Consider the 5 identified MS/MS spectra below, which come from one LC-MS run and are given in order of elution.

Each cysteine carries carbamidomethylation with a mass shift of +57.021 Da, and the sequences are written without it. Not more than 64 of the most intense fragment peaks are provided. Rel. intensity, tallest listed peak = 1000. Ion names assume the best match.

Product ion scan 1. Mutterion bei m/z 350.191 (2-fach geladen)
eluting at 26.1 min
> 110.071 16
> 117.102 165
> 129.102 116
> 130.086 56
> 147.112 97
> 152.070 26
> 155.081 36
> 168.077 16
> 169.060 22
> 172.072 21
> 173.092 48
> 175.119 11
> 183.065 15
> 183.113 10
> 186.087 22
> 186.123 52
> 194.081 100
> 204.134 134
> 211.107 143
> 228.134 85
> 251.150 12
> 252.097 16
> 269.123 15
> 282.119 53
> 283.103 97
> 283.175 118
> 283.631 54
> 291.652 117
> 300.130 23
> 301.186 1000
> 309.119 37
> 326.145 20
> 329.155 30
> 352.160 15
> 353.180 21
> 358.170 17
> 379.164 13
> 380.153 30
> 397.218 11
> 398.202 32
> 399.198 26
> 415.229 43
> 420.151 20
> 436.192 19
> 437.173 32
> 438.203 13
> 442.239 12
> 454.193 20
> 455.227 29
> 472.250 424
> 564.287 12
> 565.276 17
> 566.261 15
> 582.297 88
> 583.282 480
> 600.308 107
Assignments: y1 +K at 147.112 | y2 +G at 204.134 | y3 +P at 301.186 | y4 +N at 415.229 | y5 +G at 472.250 | y6 +Q at 600.308 | b2 +VQ at 228.134 | b4 +GN at 399.198 | y1-H2O at 129.102 | y1-NH3 at 130.086 | y2-H2O at 186.123 | y3-H2O at 283.175 | y4-H2O at 397.218 | y4-NH3 at 398.202 | y5-NH3 at 455.227 | y6-NH3 at 583.282 | b2-NH3 at 211.107 | int(PG) at 155.081 | int(GN) at 172.072 | int(QG) at 186.087 | int(GNP) at 269.123 | int(QGN) at 300.130 | int(GNPG) at 326.145
Hits:
#1 VQGNPGK [near certain]
PTMs: none | Chemical formula: C29H50N10O10

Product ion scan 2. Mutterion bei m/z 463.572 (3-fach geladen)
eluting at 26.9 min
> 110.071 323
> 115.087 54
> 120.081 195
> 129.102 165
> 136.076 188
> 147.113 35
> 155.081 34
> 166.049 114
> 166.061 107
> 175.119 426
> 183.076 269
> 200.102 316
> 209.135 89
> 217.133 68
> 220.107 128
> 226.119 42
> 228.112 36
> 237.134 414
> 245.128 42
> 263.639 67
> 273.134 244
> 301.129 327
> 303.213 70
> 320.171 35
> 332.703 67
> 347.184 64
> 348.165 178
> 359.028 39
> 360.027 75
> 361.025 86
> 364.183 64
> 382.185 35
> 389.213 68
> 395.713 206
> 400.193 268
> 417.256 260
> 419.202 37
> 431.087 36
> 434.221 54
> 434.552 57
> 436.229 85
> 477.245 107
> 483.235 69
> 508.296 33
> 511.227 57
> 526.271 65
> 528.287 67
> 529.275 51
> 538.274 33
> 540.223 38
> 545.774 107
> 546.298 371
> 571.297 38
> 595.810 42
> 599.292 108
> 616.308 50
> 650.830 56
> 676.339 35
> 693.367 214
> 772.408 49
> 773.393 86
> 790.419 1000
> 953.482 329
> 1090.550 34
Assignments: y1 +R at 175.119 | y2 +K at 303.213 | y3 +N at 417.256 | y4 +E at 546.298 | y5 +F at 693.367 | y5++ at 347.184 | y6 +P at 790.419 | y6++ at 395.713 | y7 +Y at 953.482 | y7++ at 477.245 | y8 +H at 1090.550 | y8++ at 545.774 | y8+++ at 364.183 | b2 +AQ at 200.102 | b4 +VH at 436.229 | b5 +Y at 599.292 | y4-H2O at 528.287 | y4-NH3 at 529.275 | y5-NH3 at 676.339 | y6-H2O at 772.408 | y6-NH3 at 773.393 | y10-NH3++ at 650.830 | b2-NH3 at 183.076 | b4-NH3 at 419.202 | a5 at 571.297 | int(PF-CO) at 217.133 | int(VH) at 237.134 | int(PF) at 245.128 | int(HY-CO) at 273.134 | int(HY) at 301.129 | int(PFENK) at 616.308 | Imm-H at 110.071 | Imm-F at 120.081 | Imm-Y at 136.076
Hits:
#1 AQVHYPFENKR [near certain]
PTMs: none | Chemical formula: C63H93N19O17

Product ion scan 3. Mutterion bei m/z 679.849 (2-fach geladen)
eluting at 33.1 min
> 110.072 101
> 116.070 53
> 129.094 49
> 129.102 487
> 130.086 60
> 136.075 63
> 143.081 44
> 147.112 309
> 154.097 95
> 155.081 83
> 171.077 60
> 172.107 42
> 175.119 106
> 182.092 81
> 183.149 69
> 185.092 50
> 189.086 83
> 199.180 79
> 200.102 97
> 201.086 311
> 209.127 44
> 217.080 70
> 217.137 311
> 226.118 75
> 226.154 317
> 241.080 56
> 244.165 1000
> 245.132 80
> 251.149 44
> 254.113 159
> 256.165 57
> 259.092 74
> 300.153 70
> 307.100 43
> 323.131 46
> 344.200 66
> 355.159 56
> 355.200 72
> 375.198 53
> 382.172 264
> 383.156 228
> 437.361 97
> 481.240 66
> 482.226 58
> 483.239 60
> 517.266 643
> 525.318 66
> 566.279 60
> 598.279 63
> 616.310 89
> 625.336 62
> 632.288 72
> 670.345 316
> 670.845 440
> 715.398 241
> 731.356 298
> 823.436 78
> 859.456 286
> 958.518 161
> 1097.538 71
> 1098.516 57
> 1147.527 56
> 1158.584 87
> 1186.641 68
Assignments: y1 +K at 147.112 | y2 +P at 244.165 | y5 +GSE at 517.266 | y6 +D at 632.288 | y7 +V at 731.356 | y8 +K at 859.456 | y9 +V at 958.518 | y11 +AE at 1158.584 | b2 +QA at 200.102 | y1-H2O at 129.102 | y1-NH3 at 130.086 | y2-H2O at 226.154 | y3-H2O at 355.200 | b2-H2O at 182.092 | b3-NH3 at 254.113 | b4-H2O at 382.172 | b4-NH3 at 383.156 | b5-H2O at 481.240 | b5-NH3 at 482.226 | b8-H2O at 823.436 | a2 at 172.107 | p-H2O++ at 670.345 | p-NH3++ at 670.845 | int(AA) at 143.081 | int(SE-CO) at 189.086 | int(AE) at 201.086 | int(SE) at 217.080 | int(AEV) at 300.153
Hits:
#1 QAAEVKVDGSEPK isolated at M+1 [very likely]
PTMs: none | Chemical formula: C57H96N16O22

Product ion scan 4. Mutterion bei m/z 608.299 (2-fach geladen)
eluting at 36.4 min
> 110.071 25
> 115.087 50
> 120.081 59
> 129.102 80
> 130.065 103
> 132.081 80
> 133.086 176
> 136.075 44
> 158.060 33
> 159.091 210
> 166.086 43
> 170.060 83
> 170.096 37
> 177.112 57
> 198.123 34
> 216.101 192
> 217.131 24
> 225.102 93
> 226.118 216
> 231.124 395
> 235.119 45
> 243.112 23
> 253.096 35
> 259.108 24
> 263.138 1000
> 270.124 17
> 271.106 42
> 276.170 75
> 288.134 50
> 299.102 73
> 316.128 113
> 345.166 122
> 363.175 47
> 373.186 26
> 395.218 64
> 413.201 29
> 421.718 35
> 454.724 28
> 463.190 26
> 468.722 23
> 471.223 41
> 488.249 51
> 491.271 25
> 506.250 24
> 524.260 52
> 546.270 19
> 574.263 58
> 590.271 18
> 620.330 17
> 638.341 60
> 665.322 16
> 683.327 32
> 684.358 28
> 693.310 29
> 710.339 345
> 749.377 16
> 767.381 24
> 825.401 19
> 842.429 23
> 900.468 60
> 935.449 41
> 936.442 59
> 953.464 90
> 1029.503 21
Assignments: y1 +F at 166.086 | y2 +P at 263.138 | y4 +PQ at 488.249 | y7 +FKH at 900.468 | y8 +E at 1029.503 | b2 +WE at 316.128 | b6 at 825.401 | b6++ at 413.201 | b7 +Q at 953.464 | y3-H2O at 373.186 | y4-NH3 at 471.223 | y8-H2O++ at 506.250 | b4-NH3 at 574.263 | b5-H2O at 710.339 | b7-H2O at 935.449 | b7-NH3 at 936.442 | b7-NH3++ at 468.722 | a2 at 288.134 | int(PQ-CO) at 198.123 | int(PQ) at 226.118 | int(HP) at 235.119 | int(FK) at 276.170 | int(HPQ) at 363.175 | int(KHPQ) at 491.271 | Imm-H at 110.071 | Imm-F at 120.081 | Imm-W at 159.091
Hits:
#1 WEFKHPQPF [near certain]
PTMs: none | Chemical formula: C61H78N14O13

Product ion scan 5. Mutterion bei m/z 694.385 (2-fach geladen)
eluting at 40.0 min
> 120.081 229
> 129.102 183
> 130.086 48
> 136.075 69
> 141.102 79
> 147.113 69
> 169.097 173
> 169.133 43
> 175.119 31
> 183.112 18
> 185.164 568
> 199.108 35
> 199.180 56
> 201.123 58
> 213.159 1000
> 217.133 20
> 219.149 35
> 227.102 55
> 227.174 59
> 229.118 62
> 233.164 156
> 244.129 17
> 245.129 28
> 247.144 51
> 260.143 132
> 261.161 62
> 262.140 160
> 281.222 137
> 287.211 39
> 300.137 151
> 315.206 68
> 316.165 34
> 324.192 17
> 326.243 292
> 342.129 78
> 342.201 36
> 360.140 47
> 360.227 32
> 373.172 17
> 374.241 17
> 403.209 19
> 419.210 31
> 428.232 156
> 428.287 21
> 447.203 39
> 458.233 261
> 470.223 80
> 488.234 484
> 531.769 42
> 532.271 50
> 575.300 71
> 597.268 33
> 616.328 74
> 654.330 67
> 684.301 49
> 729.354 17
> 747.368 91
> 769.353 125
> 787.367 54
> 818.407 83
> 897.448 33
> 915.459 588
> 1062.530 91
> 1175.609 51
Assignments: y1 +K at 147.113 | y2 +D at 262.140 | y4 +PE at 488.234 | y5 +K at 616.328 | y6 +M at 747.368 | y7 +A at 818.407 | y8 +P at 915.459 | y8++ at 458.233 | y9 +F at 1062.530 | y9++ at 531.769 | y10 +L at 1175.609 | b2 +VL at 213.159 | b3 +L at 326.243 | y1-H2O at 129.102 | y1-NH3 at 130.086 | y2-H2O at 244.129 | y3-H2O at 373.172 | y4-H2O at 470.223 | y6-H2O at 729.354 | y8-H2O at 897.448 | a2 at 185.164 | int(PA-CO) at 141.102 | int(PA) at 169.097 | int(PE-CO) at 199.108 | int(LL-CO) at 199.180 | int(FP-CO) at 217.133 | int(PE) at 227.102 | int(LL) at 227.174 | int(LF-CO) at 233.164 | int(FP) at 245.129 | int(MK) at 260.143 | int(LF) at 261.161 | int(PAM) at 300.137 | int(FPA) at 316.165 | int(PED) at 342.129 | int(LLF) at 374.241 | int(PAMK) at 428.232 | int(FPAM) at 447.203 | int(PAMKPE) at 654.330 | Imm-F at 120.081 | y9++ 13C at 532.271
Hits:
#1 VLLFPAMKPEDK [near certain]
PTMs: none | Chemical formula: C65H106N14O17S

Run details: The sample was obtained from Homo sapiens. Fragmentation | HCD.